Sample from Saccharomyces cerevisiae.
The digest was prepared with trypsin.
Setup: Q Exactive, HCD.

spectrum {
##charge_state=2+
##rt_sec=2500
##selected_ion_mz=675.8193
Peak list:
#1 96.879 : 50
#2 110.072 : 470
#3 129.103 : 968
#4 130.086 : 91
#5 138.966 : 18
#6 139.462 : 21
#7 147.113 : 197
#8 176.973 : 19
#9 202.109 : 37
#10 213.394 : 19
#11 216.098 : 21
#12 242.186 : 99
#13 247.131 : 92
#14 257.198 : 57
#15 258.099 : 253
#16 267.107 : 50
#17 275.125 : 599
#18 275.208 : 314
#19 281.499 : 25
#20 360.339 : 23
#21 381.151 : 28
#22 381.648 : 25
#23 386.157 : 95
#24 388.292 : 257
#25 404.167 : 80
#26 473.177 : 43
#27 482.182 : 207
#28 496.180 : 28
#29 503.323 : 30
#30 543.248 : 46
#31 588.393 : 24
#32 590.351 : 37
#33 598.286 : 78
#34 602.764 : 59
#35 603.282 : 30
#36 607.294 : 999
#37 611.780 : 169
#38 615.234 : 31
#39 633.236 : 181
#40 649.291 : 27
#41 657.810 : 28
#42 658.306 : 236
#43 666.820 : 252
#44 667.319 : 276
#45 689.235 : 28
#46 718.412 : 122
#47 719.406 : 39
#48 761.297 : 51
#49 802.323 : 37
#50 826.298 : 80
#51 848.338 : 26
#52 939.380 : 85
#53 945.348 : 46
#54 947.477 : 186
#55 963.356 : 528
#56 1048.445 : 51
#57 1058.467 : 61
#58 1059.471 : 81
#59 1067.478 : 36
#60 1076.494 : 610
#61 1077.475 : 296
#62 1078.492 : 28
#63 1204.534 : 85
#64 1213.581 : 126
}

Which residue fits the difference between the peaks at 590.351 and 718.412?
The gap amounts to 128.061; the matching residue is glutamine (Q) at residue mass 128.059.

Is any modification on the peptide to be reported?
No modifications to list.

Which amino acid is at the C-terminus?
K, lysine.

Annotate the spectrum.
[(147.113, "y1 +K"), (275.208, "y2 +K"), (388.292, "y3 +I"), (503.323, "y4 +D"), (590.351, "y5 +S"), (718.412, "y6 +Q"), (947.477, "y8 +ND"), (1213.581, "y10 +HE"), (607.294, "y10++"), (275.125, "b2 +HH"), (404.167, "b3 +E"), (633.236, "b5 +ND"), (761.297, "b6 +Q"), (381.151, "b6++"), (963.356, "b8 +SD"), (482.182, "b8++"), (1204.534, "b10 +IK"), (129.103, "y1-H2O"), (130.086, "y1-NH3"), (257.198, "y2-H2O"), (598.286, "y10-H2O++"), (386.157, "b3-H2O"), (945.348, "b8-H2O"), (473.177, "b8-H2O++"), (247.131, "a2"), (666.820, "precursor-H2O++"), (216.098, "internal-QS"), (242.186, "internal-IK"), (267.107, "internal-HE"), (496.180, "internal-HEND"), (110.072, "Imm-H"), (667.319, "precursor-H2O++ 13C")]

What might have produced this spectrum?
1. HHENDQSDIKK | 0.90

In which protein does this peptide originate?
RNA polymerase-associated protein RTF1 (RTF1, P53064), residues 440 to 450.

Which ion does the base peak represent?
The signal at m/z 607.294 corresponds to y10++, namely the last 10 residues (HENDQSDIKK), charge 2+.

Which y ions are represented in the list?
y1, y2, y3, y4, y5, y6, y8 and y10.